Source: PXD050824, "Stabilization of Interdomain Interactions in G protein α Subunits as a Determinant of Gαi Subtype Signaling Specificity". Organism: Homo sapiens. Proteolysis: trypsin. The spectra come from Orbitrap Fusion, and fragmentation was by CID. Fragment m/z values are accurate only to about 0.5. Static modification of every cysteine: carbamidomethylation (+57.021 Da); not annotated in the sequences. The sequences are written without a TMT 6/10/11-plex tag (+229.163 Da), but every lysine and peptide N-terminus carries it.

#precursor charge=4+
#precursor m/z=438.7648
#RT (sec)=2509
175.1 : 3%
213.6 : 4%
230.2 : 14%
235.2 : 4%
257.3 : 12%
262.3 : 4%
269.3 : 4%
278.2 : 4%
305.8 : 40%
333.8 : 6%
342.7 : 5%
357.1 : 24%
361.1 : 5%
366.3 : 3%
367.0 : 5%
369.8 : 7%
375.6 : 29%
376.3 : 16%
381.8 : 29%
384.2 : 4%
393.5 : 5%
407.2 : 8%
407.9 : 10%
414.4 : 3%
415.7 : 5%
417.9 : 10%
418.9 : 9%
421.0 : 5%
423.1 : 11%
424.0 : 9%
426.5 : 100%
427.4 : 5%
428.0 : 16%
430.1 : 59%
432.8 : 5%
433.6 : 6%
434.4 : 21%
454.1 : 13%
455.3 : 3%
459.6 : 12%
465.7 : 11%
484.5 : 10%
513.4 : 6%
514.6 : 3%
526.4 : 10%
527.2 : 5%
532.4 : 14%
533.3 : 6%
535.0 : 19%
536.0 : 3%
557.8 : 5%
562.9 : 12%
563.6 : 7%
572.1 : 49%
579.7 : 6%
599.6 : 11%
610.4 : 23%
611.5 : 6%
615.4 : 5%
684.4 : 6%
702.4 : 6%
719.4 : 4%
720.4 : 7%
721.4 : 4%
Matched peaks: 257.3 y2++ | 305.8 y3++ | 357.1 y5+++ | 376.3 y1 | 381.8 b6+++ | 426.5 a2 | 434.4 prec-H2O++++ | 484.5 y4++ | 513.4 y2 | 535.0 y5++ | 562.9 b6-H2O++ | 572.1 b6++ | 599.6 y6++ | 610.4 y3 | 611.5 y3 isotope | 684.4 b4
Likeliest peptide: SHTETKPHK 0.99
Calculated monoisotopic mass: 1751.0299 Da | Intensity explained: 50% | Source protein: Zinc finger protein 384 (ZNF384, Q8TF68) | Species: Homo sapiens | Measured neutral mass: 1751.030 Da